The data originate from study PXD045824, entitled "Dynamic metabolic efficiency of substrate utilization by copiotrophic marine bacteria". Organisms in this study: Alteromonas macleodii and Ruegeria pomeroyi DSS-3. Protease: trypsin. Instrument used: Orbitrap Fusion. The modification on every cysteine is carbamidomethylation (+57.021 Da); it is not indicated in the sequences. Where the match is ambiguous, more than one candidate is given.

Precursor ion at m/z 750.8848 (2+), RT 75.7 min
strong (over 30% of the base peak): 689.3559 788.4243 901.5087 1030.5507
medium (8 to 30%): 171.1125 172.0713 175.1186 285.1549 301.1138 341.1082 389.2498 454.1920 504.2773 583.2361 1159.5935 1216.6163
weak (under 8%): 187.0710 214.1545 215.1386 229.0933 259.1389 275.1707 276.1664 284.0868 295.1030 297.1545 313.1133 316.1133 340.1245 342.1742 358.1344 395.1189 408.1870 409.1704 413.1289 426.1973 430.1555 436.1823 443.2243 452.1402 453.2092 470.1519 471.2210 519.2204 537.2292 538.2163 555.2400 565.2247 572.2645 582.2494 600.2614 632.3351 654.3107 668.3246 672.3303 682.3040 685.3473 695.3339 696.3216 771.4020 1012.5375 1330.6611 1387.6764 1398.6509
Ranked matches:
* LGNGEEIVGQDLTR, high, 99%
Mods: none | Calculated monoisotopic mass: 1499.7580 Da | Bonds covered: 13 of 13 | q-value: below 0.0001 | Protein match: DNA gyrase subunit B (gyrB, Q5LWU8) | Residues: 576-589 | Neutral mass: 1499.755 Da | Residues whose order the peaks leave open: none
Assignments: 689.3559: y6, 788.4243: y7, 1030.5507: y9, 901.5087: y8, 1216.6163: y11, 389.2498: y3, 1159.5935: y10, 504.2773: y4, 583.2361: b6-17, 175.1186: y1, 301.1138: int(NGE), 285.1549: b3, 171.1125: b2, 172.0713: int(GN), 454.1920: b5-17, 632.3351: y5, 276.1664: y2, 600.2614: b6, 1012.5375: y9-18, 430.1555: int(NGEE), 1387.6764: y13, 316.1133: int(GEE), 582.2494: b6-18, 696.3216: b7-17, 187.0710: int(GE), 453.2092: b5-18, 672.3303: y6-17, 342.1742: b4, 229.0933: int(GNG), 771.4020: y7-17, 358.1344: int(GNGE), 471.2210: b5, 572.2645: a6, 695.3339: b7-18, 1330.6611: y12, 443.2243: a5, 259.1389: y2-17, 215.1386: int(LT)